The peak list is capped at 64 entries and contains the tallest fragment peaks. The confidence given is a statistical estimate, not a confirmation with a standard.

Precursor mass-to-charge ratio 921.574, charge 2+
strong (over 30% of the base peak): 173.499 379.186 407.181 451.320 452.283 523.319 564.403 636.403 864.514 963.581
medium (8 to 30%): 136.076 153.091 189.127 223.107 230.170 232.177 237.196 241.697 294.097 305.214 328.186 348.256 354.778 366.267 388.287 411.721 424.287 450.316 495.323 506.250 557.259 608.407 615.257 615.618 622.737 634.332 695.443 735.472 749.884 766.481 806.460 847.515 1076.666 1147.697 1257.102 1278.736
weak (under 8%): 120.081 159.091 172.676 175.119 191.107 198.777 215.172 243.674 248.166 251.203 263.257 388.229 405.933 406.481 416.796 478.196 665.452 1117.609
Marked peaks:
451.320	y1 +K[+304.2071]
564.403	y2 +I
695.443	y3 +M
766.481	y4 +A
452.283	b1 +[+304.2071]-F
523.319	b2 +A
636.403	b3 +L
735.472	b4 +V
864.514	b5 +E
963.581	b6 +V
1076.666	b7 +I
1147.697	b8 +A
1278.736	b9 +M
424.287	a1
495.323	a2
608.407	a3
328.186	internal VEV
120.081	Imm-F
305.214	tag ion
Proposed peptide: [+304.2071]-FALVEVIAMIK[+304.2071]
Estimated confidence: firm, 99%
Modified residues: a TMTpro tag on the N-terminus and a TMTpro tag on K11
Formula: C75[13C]14H150N14[15N]4O20S
Calculated mass: 1841.1346 Da
Bonds covered: 10 of 10
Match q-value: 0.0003
Observed mass: 1841.133 Da
Residues whose order the peaks leave open: none

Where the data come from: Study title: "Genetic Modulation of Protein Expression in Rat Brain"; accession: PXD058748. Sample organism: Rattus norvegicus. The sample: material: whole brain. The sample was digested using trypsin. Acquisition details: instrument Orbitrap Fusion, fragmentation HCD.